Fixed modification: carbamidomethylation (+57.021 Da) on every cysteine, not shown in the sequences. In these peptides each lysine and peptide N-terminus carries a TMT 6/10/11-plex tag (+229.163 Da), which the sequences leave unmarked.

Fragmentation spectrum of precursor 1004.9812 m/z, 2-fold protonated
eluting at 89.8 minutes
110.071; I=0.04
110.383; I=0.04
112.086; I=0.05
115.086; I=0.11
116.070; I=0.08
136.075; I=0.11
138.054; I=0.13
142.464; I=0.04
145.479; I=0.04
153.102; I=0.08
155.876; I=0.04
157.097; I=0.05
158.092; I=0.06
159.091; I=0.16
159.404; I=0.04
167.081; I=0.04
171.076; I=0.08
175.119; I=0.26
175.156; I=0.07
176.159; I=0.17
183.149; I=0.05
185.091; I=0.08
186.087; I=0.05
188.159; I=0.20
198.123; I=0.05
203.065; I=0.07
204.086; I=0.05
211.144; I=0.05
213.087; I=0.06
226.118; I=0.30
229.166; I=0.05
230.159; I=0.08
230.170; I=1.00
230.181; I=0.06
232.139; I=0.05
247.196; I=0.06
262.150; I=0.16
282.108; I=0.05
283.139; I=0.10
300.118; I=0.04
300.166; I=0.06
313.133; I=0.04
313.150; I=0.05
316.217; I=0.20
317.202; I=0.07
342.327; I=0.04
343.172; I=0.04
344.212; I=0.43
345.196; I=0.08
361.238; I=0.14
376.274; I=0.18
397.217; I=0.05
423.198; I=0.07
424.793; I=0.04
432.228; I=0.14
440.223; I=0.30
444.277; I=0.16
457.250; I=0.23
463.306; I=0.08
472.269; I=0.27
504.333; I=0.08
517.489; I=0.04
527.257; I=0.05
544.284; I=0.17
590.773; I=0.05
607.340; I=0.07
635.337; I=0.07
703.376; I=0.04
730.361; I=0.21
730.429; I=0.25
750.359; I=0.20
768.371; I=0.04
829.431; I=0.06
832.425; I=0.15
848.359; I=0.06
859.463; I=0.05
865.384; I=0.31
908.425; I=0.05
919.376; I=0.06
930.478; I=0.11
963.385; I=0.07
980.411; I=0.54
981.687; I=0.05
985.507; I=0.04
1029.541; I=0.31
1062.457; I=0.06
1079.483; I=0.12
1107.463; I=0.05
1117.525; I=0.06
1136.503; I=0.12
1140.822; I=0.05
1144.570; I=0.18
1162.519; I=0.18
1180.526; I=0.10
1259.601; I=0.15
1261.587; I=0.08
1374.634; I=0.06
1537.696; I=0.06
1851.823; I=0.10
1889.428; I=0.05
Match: NQYDN[+0.9840]DVTVWSPQGR
Estimated probability: 0.99
Alternative assignments: none
Molecular formula: C84[13C]4H130N23[15N]O30; Precursor error: -0.5 ppm; Intensity explained: 63%; Bonds covered: 13 of 14; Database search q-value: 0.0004; Protein match: Proteasome subunit alpha type-1 (PSMA1, P25786); Protein positions: 4-18; Protein's organism: Homo sapiens; Measured neutral mass: 2007.948 Da
Marked peaks:
ion	m/z
y1	175.119
y2	232.139
y4	457.250
y5	544.284
y6	730.361
y7	829.431
y8	930.478
y9	1029.541
y10	1144.570
y11	1259.601
y12	1374.634
y13	1537.696
b1	344.212
b2	472.269
b3	635.337
b4	750.359
b5	865.384
b6	980.411
b7	1079.483
b8	1180.526
y1-NH3	158.092
y3-NH3	343.172
y4-NH3	440.223
y5-NH3	527.257
b5-NH3	848.359
b6-NH3	963.385
b7-NH3	1062.457
b8-H2O	1162.519
b9-H2O	1261.587
a1	316.217
a2	444.277
a3	607.340
int SP-CO	157.097
int SP-H2O	167.081
int SP	185.091
int QG	186.087
int PQ-CO	198.123
int PQ	226.118
int PQG	283.139
int SPQ	313.150
Imm-R-NH3	112.086
Imm-Y	136.075
Imm-W	159.091
cleaved tag	230.170

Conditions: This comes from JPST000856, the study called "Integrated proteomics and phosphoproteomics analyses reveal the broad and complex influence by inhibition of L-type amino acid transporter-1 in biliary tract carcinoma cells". Taxon: Homo sapiens. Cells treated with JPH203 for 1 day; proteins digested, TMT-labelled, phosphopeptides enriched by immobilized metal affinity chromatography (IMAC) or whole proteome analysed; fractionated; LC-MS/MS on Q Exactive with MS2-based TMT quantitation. Recorded for this sample: strain: KKU-213; material: biliary tract cancer cells; extract: whole proteome. The digest was prepared with trypsin. Note that the instrument was Q Exactive.